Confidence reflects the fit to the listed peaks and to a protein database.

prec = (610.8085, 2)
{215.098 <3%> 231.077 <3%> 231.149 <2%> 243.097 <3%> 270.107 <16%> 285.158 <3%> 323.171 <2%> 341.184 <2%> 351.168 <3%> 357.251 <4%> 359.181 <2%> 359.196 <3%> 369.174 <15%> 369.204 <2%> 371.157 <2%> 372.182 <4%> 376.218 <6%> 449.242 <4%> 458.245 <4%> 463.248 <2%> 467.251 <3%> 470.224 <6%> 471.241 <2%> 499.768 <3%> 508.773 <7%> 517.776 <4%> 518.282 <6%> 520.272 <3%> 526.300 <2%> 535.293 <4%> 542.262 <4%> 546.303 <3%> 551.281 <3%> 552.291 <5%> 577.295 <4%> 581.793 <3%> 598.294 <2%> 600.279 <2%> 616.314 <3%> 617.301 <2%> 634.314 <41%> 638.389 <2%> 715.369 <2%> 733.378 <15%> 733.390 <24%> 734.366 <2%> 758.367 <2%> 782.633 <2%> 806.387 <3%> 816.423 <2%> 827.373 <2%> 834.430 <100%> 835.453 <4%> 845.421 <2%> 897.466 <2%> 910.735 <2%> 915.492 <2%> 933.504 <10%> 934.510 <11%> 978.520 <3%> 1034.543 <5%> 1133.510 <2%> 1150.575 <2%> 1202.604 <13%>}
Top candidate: DATVTVNGSTQK - secure, 99%
Calculated mass: 1219.6044 Da
Intensity explained: 65%
Bonds covered: 8 of 11
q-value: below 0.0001
Source protein: GspD-like type II secretion system secretin protein (Fjoh_0618, A5FMB4)
Location: 214-225
Protein's organism: Flavobacterium johnsoniae
Neutral mass: 1219.602 Da
Stretches of unproven order: D1-A2, T10-K12
Fragment ions: 376.22 y3; 463.25 y4; 520.27 y5; 634.31 y6; 733.39 y7; 834.43 y8; 933.50 y9; 467.25 y9++; 1034.54 y10; 517.78 y10++; 758.37 b8; 359.20 y3-NH3; 715.37 y7-H2O; 816.42 y8-H2O; 915.49 y9-H2O; 458.25 y9-H2O++; 508.77 y10-H2O++; 270.11 b3-H2O; 369.17 b4-H2O; 470.22 b5-H2O; 934.51 y9 isotope

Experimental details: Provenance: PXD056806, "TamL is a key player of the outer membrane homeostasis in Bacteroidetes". The analysed material came from Flavobacterium johnsoniae. Proteins were subjected to digestion with trypsin. The peptides were measured on timsTOF Pro.